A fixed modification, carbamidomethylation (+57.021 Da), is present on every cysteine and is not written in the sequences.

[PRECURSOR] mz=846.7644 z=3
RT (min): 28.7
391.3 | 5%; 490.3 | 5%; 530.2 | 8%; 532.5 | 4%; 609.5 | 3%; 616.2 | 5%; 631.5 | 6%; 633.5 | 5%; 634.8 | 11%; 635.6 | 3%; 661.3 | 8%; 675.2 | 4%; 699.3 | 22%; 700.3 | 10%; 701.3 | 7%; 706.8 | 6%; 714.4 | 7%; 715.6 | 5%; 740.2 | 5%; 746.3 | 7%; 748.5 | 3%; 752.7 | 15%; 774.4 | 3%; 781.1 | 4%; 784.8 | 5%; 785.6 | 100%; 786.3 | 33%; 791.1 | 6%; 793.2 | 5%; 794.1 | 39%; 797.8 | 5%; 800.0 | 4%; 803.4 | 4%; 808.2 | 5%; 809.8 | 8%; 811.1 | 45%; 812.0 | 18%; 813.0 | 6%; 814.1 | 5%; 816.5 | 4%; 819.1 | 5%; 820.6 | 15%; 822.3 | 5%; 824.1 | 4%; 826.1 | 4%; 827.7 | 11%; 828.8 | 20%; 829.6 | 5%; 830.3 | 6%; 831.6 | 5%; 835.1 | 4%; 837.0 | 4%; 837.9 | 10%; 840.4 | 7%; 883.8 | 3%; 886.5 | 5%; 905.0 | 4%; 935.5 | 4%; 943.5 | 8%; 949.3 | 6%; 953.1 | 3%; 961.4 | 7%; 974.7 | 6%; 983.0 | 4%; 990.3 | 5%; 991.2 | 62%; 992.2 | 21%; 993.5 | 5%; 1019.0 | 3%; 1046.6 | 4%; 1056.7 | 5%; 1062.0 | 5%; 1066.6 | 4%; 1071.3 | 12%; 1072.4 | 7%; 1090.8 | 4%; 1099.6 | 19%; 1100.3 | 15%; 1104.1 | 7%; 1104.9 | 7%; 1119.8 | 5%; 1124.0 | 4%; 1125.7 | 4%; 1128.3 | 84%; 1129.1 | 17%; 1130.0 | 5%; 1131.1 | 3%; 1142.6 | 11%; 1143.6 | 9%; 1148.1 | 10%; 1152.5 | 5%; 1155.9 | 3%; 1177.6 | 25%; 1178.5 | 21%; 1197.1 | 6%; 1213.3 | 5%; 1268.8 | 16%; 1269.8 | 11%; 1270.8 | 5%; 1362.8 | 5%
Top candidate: IAVGGCPNNCVKPDLNDLGIVGQK
Certainty: firm, 99%
Close rivals: none
PTMs: only the fixed ones; Formula: C107H180N32O35S2; Monoisotopic mass: 2537.2730 Da; Precursor mass error: -0.7 ppm; Share of listed intensity explained: 41%; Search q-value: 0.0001; Residues whose order the peaks leave open: I1-A2, P7-N9, C10-V11, P13-D14, N16-K24
Peak labels: 634.8 (y12++); 699.3 (y13++); 752.7 (y21+++); 785.6 (y22+++); 828.8 (y15++); 943.5 (y9); 991.2 (y18++); 1056.7 (y10); 1071.3 (y19++); 1099.6 (y20++); 1128.3 (y21++); 1142.6 (b11); 1143.6 (b11 iso1); 1177.6 (y22++); 1268.8 (y12); 1269.8 (y12 iso1)

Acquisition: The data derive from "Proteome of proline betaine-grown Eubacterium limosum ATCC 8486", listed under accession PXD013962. The sample originates from Eubacterium limosum. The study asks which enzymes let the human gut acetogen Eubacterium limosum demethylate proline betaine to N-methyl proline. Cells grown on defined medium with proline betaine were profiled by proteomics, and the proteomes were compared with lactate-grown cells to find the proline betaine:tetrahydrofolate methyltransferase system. enzyme=trypsin. Data were collected on Orbitrap Fusion. Fragment masses are of low resolution, good to about 0.5 m/z.